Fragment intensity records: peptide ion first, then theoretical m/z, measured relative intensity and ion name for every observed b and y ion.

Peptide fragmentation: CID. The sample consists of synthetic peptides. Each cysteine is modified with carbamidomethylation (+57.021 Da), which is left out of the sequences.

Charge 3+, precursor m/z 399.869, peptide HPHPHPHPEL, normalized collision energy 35
{132.102, 33} [y1]
{235.119, 249} [b2]
{261.145, 21} [y2]
{296.658, 14} [y5++]
{303.648, 999} [b5++]
{358.197, 267} [y3]
{365.188, 47} [y6++]
{372.178, 106} [b3]
{413.714, 135} [y7++]
{420.704, 386} [b7++]
{469.231, 90} [b4]
{482.243, 54} [y8++]
{495.256, 12} [y4]
{530.770, 178} [y9++]
{533.752, 146} [b9++]
{592.309, 95} [y5]
{606.290, 48} [b5]
{703.342, 19} [b6]
{729.368, 6} [y6]
{826.421, 11} [y7]
{840.401, 10} [b7]

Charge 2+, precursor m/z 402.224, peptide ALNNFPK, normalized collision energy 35
{147.113, 16} [y1]
{185.128, 226} [b2]
{244.166, 113} [y2]
{253.142, 1} [y4++]
{299.171, 14} [b3]
{310.164, 13} [y5++]
{366.706, 86} [y6++]
{391.234, 25} [y3]
{413.214, 9} [b4]
{505.277, 58} [y4]
{560.283, 49} [b5]
{619.320, 999} [y5]
{657.336, 10} [b6]
{732.404, 15} [y6]

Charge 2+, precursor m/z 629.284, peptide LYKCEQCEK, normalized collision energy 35
{276.155, 24} [y2]
{277.155, 43} [b2]
{283.144, 20} [b4++]
{347.147, 31} [y5++]
{405.250, 45} [b3]
{411.694, 37} [b6++]
{436.186, 61} [y3]
{491.210, 999} [y7++]
{491.710, 999} [b7++]
{556.231, 125} [b8++]
{564.245, 225} [y4]
{565.280, 347} [b4]
{572.742, 543} [y8++]
{693.287, 177} [y5]
{694.323, 94} [b5]
{822.381, 63} [b6]
{853.318, 864} [y6]
{981.413, 357} [y7]
{982.412, 175} [b7]
{1111.455, 83} [b8]
{1144.476, 22} [y8]

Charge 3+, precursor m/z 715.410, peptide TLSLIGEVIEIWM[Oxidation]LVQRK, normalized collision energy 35
{215.139, 24} [b2]
{216.140, 3} [y3++]
{265.674, 1} [y4++]
{302.171, 15} [b3]
{303.214, 4} [y2]
{322.216, 1} [y5++]
{415.255, 45} [b4]
{431.272, 1} [y3]
{528.339, 38} [b5]
{530.341, 2} [y4]
{545.315, 4} [y8++]
{585.361, 41} [b6]
{609.837, 6} [y9++]
{643.425, 1} [y5]
{666.379, 15} [y10++]
{780.434, 38} [y12++]
{790.460, 1} [y6]
{808.945, 427} [y13++]
{813.472, 2} [b8]
{865.487, 266} [y14++]
{922.029, 94} [y15++]
{926.556, 3} [b9]
{965.545, 999} [y16++]
{976.540, 3} [y7]
{999.558, 3} [b17++]
{1022.087, 8} [y17++]
{1055.598, 1} [b10]
{1089.624, 1} [y8]
{1168.682, 1} [b11]
{1218.666, 1} [y9]
{1713.950, 1} [b15]
{1843.051, 1} [y15]

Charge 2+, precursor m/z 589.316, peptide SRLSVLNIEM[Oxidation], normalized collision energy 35
{166.053, 34} [y1]
{244.140, 36} [b2]
{272.166, 1} [b5++]
{295.096, 316} [y2]
{357.224, 86} [b3]
{385.730, 5} [b7++]
{408.180, 251} [y3]
{442.272, 49} [b8++]
{444.257, 87} [b4]
{506.793, 129} [b9++]
{522.223, 446} [y4]
{543.325, 475} [b5]
{545.800, 6} [y9++]
{635.307, 362} [y5]
{656.409, 677} [b6]
{734.375, 69} [y6]
{770.452, 440} [b7]
{821.407, 28} [y7]
{883.536, 999} [b8]
{934.491, 60} [y8]
{1012.579, 932} [b9]

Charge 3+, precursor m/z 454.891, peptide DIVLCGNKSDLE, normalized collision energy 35
{148.060, 302} [y1]
{229.118, 218} [b2]
{261.145, 126} [y2]
{296.153, 116} [y5++]
{328.187, 69} [b3]
{353.174, 147} [y6++]
{376.171, 217} [y3]
{450.734, 8} [b8++]
{494.250, 77} [b9++]
{518.242, 55} [y9++]
{551.763, 999} [b10++]
{567.777, 952} [y10++]
{591.298, 2} [y5]
{601.301, 18} [b5]
{608.306, 799} [b11++]
{658.323, 8} [b6]
{762.363, 72} [y7]
{1102.520, 5} [b10]

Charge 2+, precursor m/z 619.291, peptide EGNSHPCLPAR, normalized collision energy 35
{175.119, 5} [y1]
{187.071, 3} [b2]
{246.156, 5} [y2]
{263.106, 1} [b5++]
{301.114, 4} [b3]
{311.633, 16} [b6++]
{343.209, 103} [y3]
{357.192, 52} [y6++]
{388.146, 15} [b4]
{425.721, 53} [y7++]
{448.190, 4} [b8++]
{456.293, 60} [y4]
{469.237, 37} [y8++]
{496.716, 21} [b9++]
{525.205, 344} [b5]
{526.259, 112} [y9++]
{532.235, 26} [b10++]
{554.769, 333} [y10++]
{616.324, 5} [y5]
{713.376, 999} [y6]
{782.289, 28} [b7]
{850.435, 64} [y7]
{895.373, 70} [b8]
{937.467, 32} [y8]
{992.425, 7} [b9]
{1051.510, 9} [y9]
{1063.463, 37} [b10]
{1108.532, 14} [y10]

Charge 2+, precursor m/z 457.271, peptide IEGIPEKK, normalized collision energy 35
{147.113, 31} [y1]
{243.134, 350} [b2]
{251.155, 5} [y4++]
{275.208, 373} [y2]
{300.155, 171} [b3]
{336.208, 40} [y6++]
{384.219, 3} [b7++]
{400.729, 119} [y7++]
{404.250, 7} [y3]
{413.239, 228} [b4]
{501.303, 743} [y4]
{510.292, 6} [b5]
{614.387, 27} [y5]
{639.335, 325} [b6]
{671.409, 999} [y6]
{767.430, 21} [b7]
{800.451, 111} [y7]